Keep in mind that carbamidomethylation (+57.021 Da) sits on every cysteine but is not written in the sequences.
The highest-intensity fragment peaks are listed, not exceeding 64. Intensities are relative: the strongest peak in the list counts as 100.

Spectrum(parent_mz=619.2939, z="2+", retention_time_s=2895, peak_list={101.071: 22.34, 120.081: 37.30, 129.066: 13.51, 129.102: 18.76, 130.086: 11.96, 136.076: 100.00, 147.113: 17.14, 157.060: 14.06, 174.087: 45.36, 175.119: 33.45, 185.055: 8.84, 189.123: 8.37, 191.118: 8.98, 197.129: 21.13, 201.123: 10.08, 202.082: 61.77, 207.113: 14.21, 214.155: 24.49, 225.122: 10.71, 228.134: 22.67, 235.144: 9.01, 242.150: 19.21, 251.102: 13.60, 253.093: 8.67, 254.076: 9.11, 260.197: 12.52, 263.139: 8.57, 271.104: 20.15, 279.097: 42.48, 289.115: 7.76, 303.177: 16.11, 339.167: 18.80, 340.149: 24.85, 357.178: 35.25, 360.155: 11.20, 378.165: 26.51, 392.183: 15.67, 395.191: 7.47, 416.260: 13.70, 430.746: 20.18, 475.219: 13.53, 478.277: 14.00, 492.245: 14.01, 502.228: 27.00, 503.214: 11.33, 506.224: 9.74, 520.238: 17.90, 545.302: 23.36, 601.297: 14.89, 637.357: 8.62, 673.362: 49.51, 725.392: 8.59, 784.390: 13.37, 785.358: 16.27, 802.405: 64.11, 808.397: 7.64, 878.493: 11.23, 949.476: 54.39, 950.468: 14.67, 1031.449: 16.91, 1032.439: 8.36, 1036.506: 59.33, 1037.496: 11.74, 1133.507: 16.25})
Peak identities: 802.405 y6+; 202.082 b2+; 1036.506 y8+; 949.476 y7+; 673.362 y5+; 174.087 a2+; 120.081 immonium F; 175.119 y1+; 545.302 y4+; 101.071 immonium Q; 271.104 b3-H2O+; 303.177 y2+; 416.260 y3+; 784.390 y6-H2O+; 185.055 b2-NH3+; 289.115 b3+
Peptide: NSSFEQELQR, probability 99%
Modifications: none | Molecular formula: C51H80N16O20 | Theoretical neutral mass: 1236.5735 Da | Explained intensity: 39% | Bonds covered: 8 of 9 | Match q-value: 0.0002 | Neutral mass: 1236.573 Da | Order not fixed by the main ion series: N1-S2

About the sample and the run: Sample source (organism): Marchantia polymorpha. The sample was digested using trypsin. Instrument and fragmentation method: Q Exactive Plus, HCD.